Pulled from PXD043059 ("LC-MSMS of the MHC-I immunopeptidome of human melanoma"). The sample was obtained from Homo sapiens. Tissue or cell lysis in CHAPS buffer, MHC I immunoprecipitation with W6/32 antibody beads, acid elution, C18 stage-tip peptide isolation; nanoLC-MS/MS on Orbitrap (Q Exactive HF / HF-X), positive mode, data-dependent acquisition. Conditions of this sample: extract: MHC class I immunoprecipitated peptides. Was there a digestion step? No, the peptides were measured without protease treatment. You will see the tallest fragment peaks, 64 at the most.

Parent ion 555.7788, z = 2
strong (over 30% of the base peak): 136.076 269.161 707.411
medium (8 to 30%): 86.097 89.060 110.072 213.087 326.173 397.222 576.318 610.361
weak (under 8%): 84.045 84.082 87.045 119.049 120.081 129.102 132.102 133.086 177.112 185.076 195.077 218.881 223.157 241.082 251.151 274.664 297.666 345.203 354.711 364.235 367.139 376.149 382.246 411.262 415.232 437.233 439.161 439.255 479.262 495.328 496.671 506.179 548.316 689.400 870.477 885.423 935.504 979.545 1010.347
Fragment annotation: 132.102 y1 | 269.161 y2 | 382.246 y3 | 495.328 y4 | 610.361 y5 | 707.411 y6 | 870.477 y7 | 241.082 b2 | 251.151 y2-H2O | 364.235 y3-H2O | 689.400 y6-H2O | 345.203 y6-H2O^2 | 84.045 a1 | 213.087 a2 | 376.149 a3 | 326.173 int. PDL | 439.255 int. PDLI | 479.262 int. DLIH | 576.318 int. PDLIH | 86.097 immonium L/I | 110.072 immonium H | 136.076 immonium Y
Leading candidate: (pyro)-QEYPDLIHI
Probability: 0.99
Elemental formula: C52H75N11O16
Monoisotopic mass: 1109.5393 Da
Share of listed intensity explained: 84%
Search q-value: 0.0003
Order taken from the database: Q1-E2